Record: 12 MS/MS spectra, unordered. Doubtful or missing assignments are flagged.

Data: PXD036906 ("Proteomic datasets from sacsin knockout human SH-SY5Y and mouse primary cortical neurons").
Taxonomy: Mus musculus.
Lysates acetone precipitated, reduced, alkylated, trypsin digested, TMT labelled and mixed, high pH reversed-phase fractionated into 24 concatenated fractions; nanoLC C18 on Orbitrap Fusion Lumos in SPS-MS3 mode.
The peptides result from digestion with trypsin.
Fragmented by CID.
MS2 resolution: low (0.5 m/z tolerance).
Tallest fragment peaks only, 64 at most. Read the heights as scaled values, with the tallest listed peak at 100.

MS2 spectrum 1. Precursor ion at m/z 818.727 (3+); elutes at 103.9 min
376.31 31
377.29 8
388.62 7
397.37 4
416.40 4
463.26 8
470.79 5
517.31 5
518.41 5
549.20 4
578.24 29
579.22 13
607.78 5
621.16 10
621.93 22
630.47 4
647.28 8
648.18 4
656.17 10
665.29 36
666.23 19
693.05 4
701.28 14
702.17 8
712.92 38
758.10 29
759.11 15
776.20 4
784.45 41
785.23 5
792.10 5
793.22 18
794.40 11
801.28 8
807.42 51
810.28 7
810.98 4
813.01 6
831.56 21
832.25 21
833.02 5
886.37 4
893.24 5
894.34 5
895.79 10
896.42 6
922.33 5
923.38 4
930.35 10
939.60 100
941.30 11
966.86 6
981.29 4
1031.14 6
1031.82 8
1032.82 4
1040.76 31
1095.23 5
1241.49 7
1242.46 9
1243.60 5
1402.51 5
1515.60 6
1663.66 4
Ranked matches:
1. [TMT6plex]-SVTDC[Carbamidomethyl]TSNFC[Carbamidomethyl]LFQSN[Deamidated]SK[TMT6plex], probability 0.95
Mods: a TMT 6/10/11-plex tag on the N-terminus, carbamidomethylation on C5, carbamidomethylation on C10, deamidation on N15 and a TMT 6/10/11-plex tag on K17; Explained intensity: 40%; Cleavages seen: 11 of 16; From protein: Serotransferrin (TF, Q29443)
Assigned peaks:
mz,ion
376.31,y1
377.29,y1 isotope
463.26,y2
470.79,y6++
517.31,b3
578.24,y3
579.22,y3 isotope
621.16,b9++
647.28,y4-H2O
665.29,y4
666.23,y4 isotope
701.28,b10++
758.10,b11++
793.22,y5
794.40,y5 isotope
831.56,b12++
832.25,y12++
886.37,b13-H2O++
893.24,b6
895.79,b13++
922.33,y6-H2O
930.35,b14-H2O++ or b14-NH3++
1241.49,b9

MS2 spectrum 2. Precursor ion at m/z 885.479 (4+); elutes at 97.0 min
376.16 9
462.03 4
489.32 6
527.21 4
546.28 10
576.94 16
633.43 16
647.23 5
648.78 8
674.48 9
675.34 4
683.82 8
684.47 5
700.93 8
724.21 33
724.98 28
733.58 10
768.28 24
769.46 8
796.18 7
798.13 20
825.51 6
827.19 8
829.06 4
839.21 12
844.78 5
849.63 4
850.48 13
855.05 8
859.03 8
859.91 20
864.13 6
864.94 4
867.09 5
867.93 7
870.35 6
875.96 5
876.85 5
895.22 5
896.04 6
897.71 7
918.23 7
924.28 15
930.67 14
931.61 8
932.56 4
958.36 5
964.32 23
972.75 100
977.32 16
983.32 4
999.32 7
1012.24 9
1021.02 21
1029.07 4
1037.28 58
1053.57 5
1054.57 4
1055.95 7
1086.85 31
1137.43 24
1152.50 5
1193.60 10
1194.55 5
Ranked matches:
1. [TMT6plex]-SLPLQPGMVITVEPGIYIPEDDRDAPEK[TMT6plex] at M+1, probability 0.90
Mods: a TMT 6/10/11-plex tag on the N-terminus and a TMT 6/10/11-plex tag on K28; Explained intensity: 48%; Cleavages seen: 10 of 27; From protein: Xaa-Pro aminopeptidase 3 (Xpnpep3, B7ZMP1)
Assigned peaks:
mz,ion
376.16,y1
576.94,b9++
633.43,b10++
700.93,y10++
733.58,b12++
768.28,b5
769.46,b5 isotope
798.13,b13++
839.21,y12++
924.28,y14++ or y23+++
972.75,y15++
1037.28,y16++
1053.57,b8
1054.57,b8 isotope
1086.85,y17++
1137.43,y18++
1193.60,y19++

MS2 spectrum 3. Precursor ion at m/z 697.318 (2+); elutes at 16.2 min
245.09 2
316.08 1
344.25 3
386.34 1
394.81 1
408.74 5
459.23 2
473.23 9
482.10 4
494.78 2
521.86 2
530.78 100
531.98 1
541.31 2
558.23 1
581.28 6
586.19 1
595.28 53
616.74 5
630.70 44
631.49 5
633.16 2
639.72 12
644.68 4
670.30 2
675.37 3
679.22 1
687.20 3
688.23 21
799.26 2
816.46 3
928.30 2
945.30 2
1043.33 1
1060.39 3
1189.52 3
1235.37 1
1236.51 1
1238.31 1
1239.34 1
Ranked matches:
1. [TMT6plex]-RTAEEEDEAD, probability 0.99
Mods: a TMT 6/10/11-plex tag on the N-terminus; Explained intensity: 80%; Cleavages seen: 6 of 9; From protein: Parathymosin (Ptms, Q9D0J8)
Assigned peaks:
mz,ion
408.74,b5++
459.23,a2
473.23,b6++
530.78,b7++
595.28,b8++
630.70,b9++
670.30,b4-NH3
687.20,b4
688.23,prec-H2O++
799.26,b5-NH3
816.46,b5
928.30,b6-NH3
945.30,b6
1060.39,b7
1189.52,b8

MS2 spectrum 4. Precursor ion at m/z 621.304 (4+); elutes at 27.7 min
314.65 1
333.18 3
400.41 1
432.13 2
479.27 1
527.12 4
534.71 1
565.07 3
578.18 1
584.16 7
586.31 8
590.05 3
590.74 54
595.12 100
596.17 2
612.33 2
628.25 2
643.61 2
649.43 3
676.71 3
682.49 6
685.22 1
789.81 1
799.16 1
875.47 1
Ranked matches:
1. [TMT6plex]-NMVH[Carbamidomethyl]PNVIC[Carbamidomethyl]DGC[Carbamidomethyl]NGPVVGTR, probability 0.20
2. [TMT6plex]-NM[Carbamidomethyl]VHPNVIC[Carbamidomethyl]DGC[Carbamidomethyl]NGPVVGTR, probability 0.15
Assigned peaks (best match):
mz,ion
333.18,y3
628.25,y6

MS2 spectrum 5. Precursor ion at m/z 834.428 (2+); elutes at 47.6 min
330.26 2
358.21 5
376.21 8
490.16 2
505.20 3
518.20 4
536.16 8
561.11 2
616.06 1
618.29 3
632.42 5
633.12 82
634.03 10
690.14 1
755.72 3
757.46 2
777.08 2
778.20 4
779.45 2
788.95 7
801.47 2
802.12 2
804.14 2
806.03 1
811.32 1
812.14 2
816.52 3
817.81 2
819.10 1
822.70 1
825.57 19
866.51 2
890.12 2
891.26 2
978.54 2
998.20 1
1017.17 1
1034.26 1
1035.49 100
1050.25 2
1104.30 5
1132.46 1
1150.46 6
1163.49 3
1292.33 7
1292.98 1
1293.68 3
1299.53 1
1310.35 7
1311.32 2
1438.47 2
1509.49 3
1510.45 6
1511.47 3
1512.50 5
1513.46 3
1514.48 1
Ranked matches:
1. [TMT6plex]-QC[Carbamidomethyl]N[Deamidated]GSLC[Carbamidomethyl]LEK[TMT6plex], probability 0.99
Mods: a TMT 6/10/11-plex tag on the N-terminus, carbamidomethylation on C2, deamidation on N3, carbamidomethylation on C7 and a TMT 6/10/11-plex tag on K10; Explained intensity: 70%; Cleavages seen: 8 of 9; From protein: BCL11 transcription factor A (Bcl11a, Q9QYE3)
Assigned peaks:
mz,ion
376.21,y1
505.20,y2
518.20,b2
618.29,y3
633.12,b3
634.03,b3 isotope
778.20,y4
825.57,prec-H2O++
890.12,b6
978.54,y6
1035.49,y7
1150.46,y8
1163.49,b8
1310.35,y9
1311.32,y9 isotope

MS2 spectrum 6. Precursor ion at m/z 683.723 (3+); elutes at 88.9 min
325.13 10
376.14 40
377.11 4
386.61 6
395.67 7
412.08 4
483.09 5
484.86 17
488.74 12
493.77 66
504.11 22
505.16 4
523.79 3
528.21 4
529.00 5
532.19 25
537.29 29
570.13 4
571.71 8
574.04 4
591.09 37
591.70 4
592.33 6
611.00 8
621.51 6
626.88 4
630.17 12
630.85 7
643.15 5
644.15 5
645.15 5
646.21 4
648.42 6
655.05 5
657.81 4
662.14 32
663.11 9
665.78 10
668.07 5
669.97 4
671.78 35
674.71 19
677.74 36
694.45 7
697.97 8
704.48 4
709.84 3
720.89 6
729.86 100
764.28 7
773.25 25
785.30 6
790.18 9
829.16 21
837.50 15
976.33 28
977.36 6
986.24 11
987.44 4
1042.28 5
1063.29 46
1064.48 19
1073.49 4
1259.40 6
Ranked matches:
1. [TMT6plex]-SVLNWFSPVQASQK[TMT6plex], probability 0.99
Mods: a TMT 6/10/11-plex tag on the N-terminus and a TMT 6/10/11-plex tag on K14; Explained intensity: 75%; Cleavages seen: 9 of 13; From protein: Pyridoxal-dependent decarboxylase domain-containing protein 1 (Pdxdc1, Q99K01)
Assigned peaks:
mz,ion
376.14,y1
377.11,y1 isotope
395.67,y5++
488.74,b6++
493.77,y7++
504.11,y2
505.16,y2 isotope
532.19,b7++
537.29,y8++
571.71,b8-H2O++
591.09,y3
611.00,y9++
630.17,b9++
643.15,b4
645.15,y4-NH3
662.14,y4
663.11,y4 isotope
677.74,prec-H2O+++
729.86,b11++
764.28,b12-H2O++
773.25,b12++ or y5-NH3
790.18,y5
829.16,b5
837.50,b13++
976.33,b6
977.36,b6 isotope
986.24,y7
987.44,y7 isotope
1063.29,b7
1064.48,b7 isotope
1073.49,y8
1259.40,b9

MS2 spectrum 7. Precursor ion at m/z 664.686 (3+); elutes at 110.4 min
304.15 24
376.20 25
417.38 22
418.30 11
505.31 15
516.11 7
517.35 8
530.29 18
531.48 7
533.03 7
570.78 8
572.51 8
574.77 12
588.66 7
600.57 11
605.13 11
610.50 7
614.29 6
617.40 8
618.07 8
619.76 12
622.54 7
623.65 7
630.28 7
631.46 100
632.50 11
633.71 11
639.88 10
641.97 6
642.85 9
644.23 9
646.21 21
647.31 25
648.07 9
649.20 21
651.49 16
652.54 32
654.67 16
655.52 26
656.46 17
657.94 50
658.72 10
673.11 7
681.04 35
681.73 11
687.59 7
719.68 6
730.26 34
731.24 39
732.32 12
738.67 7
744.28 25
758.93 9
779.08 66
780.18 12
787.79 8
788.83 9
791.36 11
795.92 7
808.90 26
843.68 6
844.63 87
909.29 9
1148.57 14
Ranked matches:
1. [TMT6plex]-ESELTDEDIVTILER at M+1, probability 0.99
Mods: a TMT 6/10/11-plex tag on the N-terminus; Explained intensity: 47%; Cleavages seen: 9 of 14; From protein: SWI/SNF-related matrix-associated actin-dependent regulator of chromatin subfamily A member 1 (Smarca1, Q6PGB8)
Assigned peaks:
mz,ion
304.15,y2
417.38,y3
517.35,b7++
530.29,y4
531.48,y4 isotope
574.77,b8++
614.29,y5-NH3
622.54,b9-H2O++
631.46,y5 or b9++
652.54,y11++
681.04,b10++
730.26,y6
731.24,b11++
779.08,b12-H2O++
843.68,y7
844.63,b13++
909.29,b14++
1148.57,b8

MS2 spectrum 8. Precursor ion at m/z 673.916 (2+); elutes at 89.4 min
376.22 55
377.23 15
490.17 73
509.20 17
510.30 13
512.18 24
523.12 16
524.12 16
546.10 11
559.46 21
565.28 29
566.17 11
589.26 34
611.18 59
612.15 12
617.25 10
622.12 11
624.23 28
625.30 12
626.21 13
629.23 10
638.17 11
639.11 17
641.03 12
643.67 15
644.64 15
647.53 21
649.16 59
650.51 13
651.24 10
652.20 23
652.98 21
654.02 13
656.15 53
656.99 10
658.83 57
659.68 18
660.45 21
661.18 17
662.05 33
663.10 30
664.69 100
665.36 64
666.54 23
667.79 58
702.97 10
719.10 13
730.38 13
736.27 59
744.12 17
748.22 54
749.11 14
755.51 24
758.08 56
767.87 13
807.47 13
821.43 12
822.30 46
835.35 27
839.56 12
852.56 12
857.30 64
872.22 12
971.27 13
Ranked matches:
1. DAVLLVFVNK[TMT6plex], probability 0.95
Mods: a TMT 6/10/11-plex tag on K10; Explained intensity: 31%; Cleavages seen: 5 of 9; From protein: ADP-ribosylation factor 2 (Arf2, Q8BSL7)
Assigned peaks:
mz,ion
376.22,y1
377.23,y1 isotope
490.17,y2
512.18,b5
589.26,y3
611.18,b6
612.15,b6 isotope
664.69,prec-H2O++
736.27,y4
835.35,y5
857.30,b8

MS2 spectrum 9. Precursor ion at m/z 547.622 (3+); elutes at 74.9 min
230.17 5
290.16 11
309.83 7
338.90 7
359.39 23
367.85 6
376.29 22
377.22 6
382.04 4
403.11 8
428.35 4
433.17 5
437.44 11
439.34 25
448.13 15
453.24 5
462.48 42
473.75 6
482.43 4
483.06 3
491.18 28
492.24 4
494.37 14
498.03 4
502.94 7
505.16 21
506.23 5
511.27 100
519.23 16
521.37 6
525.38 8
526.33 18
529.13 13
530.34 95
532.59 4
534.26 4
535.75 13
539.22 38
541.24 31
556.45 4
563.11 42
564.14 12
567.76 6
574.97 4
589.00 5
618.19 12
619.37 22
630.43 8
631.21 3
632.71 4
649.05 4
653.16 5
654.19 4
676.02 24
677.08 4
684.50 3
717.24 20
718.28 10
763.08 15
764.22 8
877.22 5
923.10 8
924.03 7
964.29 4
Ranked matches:
1. [TMT6plex]-QFLVC[Carbamidomethyl]SIC[Carbamidomethyl]LDR at M+1, probability 0.99
Mods: a TMT 6/10/11-plex tag on the N-terminus, carbamidomethylation on C5 and carbamidomethylation on C8; Explained intensity: 61%; Cleavages seen: 7 of 10; From protein: Tripartite motif-containing protein 3 (Trim3, Q9R1R2)
Assigned peaks:
mz,ion
382.04,y6++
403.11,y3
439.34,b5++
462.48,y7++
505.16,b2
506.23,b2 isotope
511.27,y8++
530.34,b7-H2O++
539.22,b7++
541.24,prec-H2O+++
563.11,y4
564.14,y4 isotope
618.19,b3
619.37,b8++
676.02,b9++ or y5
717.24,b4
718.28,b4 isotope
763.08,y6
764.22,y6 isotope
877.22,b5
964.29,b6

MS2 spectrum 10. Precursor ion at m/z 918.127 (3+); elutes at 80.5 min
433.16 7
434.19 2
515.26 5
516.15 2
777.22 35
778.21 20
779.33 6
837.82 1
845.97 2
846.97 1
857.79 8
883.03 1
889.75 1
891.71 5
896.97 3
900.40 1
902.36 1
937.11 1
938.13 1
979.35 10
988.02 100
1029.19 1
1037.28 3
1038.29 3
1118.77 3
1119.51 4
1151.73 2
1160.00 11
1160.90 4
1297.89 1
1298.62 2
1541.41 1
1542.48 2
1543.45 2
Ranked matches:
1. [TMT6plex]-GLDFDPWPNNRGDNEVFDGK[TMT6plex] at M+2, probability 0.30
2. [TMT6plex]-GLDFDPWPNN[Deamidated]RGDNEVFDGK[TMT6plex] at M+1, probability 0.20
3. [TMT6plex]-GLDFDPWPN[Deamidated]NRGDNEVFDGK[TMT6plex] at M+1, probability 0.15
4. [TMT6plex]-GLDFDPWPNNRGDN[Deamidated]EVFDGK[TMT6plex] at M+1, probability 0.10
Assigned peaks (best match):
mz,ion
433.16,y2
434.19,y2 isotope
515.26,b3
516.15,b3 isotope
777.22,b5
778.21,b5 isotope
845.97,y13++
857.79,b13++
979.35,b15++
1037.28,y7
1118.77,y17++
1160.00,b18++

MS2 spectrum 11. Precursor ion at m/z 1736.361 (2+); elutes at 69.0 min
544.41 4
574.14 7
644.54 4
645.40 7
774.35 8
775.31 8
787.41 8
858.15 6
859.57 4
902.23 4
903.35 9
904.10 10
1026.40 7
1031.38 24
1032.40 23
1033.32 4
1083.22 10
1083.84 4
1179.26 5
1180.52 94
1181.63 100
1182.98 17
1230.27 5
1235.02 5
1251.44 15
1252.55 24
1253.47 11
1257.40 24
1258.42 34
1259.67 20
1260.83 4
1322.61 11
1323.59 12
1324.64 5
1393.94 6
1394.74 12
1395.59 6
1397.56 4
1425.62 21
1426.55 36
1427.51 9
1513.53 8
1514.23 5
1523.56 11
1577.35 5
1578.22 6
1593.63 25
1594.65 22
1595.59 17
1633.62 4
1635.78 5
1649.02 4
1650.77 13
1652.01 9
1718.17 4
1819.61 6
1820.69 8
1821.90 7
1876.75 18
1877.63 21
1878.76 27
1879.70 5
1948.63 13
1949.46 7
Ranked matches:
1. [TMT6plex]-SEGAAEEQPEPAPAPEQEAAAPGPAAGGEAPK[TMT6plex] at M+2, probability 0.95
Mods: a TMT 6/10/11-plex tag on the N-terminus and a TMT 6/10/11-plex tag on K32; Explained intensity: 41%; Cleavages seen: 16 of 31; From protein: Brain acid soluble protein 1 (Basp1, Q91XV3)
Assigned peaks:
mz,ion
544.41,y3
574.14,b4
645.40,b5
774.35,b6
787.41,y6
903.35,b7
1026.40,y9
1031.38,b8
1180.52,y11
1251.44,y12
1257.40,b10
1322.61,y13
1397.56,a12
1425.62,b12
1577.35,y31++
1593.63,b14
1594.65,b14 isotope
1650.77,y16
1819.61,b16
1820.69,b16 isotope
1876.75,y18
1877.63,y18 isotope

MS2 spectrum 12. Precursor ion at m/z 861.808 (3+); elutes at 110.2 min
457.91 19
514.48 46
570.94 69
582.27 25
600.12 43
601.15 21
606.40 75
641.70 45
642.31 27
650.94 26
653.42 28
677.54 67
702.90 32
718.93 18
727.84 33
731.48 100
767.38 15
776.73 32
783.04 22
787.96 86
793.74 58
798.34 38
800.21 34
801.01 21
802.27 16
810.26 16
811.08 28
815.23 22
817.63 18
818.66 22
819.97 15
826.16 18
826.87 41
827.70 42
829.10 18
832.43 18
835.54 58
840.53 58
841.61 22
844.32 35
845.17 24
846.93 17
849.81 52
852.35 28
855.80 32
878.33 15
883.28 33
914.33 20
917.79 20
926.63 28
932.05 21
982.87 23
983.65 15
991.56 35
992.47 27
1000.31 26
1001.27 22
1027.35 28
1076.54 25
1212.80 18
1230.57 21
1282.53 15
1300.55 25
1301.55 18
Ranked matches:
1. [TMT6plex]-DLSAAGIGLLAAATQ[Ammonia-loss]SLSMPASLGR, probability 0.40
Assigned peaks:
mz,ion
582.27,y6-H2O
600.12,y6
601.15,y6 isotope
641.70,b12++
677.54,b13++
718.93,b14-H2O++
727.84,b14++
731.48,y7
826.87,b16++
835.54,y17++
855.80,prec-H2O+++
883.28,b17++
914.33,b8 or y9-NH3
1076.54,b21++
1230.57,y12